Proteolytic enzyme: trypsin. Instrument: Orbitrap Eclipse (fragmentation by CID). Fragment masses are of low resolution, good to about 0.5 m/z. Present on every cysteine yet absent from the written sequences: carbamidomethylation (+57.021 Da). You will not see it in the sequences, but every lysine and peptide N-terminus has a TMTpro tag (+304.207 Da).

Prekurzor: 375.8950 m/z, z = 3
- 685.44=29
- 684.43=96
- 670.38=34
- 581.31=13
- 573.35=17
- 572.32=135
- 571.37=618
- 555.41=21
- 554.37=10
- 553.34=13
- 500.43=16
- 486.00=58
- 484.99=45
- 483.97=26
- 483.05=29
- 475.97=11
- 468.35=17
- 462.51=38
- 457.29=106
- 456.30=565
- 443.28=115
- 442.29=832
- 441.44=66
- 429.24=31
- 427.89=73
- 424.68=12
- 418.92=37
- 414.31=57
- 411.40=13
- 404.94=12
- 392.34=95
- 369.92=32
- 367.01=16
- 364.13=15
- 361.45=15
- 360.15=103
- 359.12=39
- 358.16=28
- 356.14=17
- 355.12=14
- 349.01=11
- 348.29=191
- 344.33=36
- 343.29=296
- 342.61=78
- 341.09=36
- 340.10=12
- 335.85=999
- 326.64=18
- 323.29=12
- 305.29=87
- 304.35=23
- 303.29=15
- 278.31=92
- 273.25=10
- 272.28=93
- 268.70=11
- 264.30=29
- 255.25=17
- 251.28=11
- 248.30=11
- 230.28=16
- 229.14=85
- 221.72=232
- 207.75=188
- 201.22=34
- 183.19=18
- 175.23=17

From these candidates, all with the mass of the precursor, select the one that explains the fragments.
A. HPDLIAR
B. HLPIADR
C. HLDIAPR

C - HLDIAPR. A count of matched b and y ions gives 7 for A, 12 for B and 17 for C.

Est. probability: 99%
Assigned peaks:
y_2	272.28
y_3	343.29
y_4	456.30
y_4 2+	229.14
y_5	571.37
y_6	684.43
b_1	442.29
b_1 2+	221.72
b_2	555.41
b_2 2+	278.31
b_3	670.38
b_3 2+	335.85
b_4 2+	392.34
b_5 2+	427.89
a_1	414.31
b_1 isotope	443.28
y_4 isotope	457.29
y_5 isotope	572.32
y_6 isotope	685.44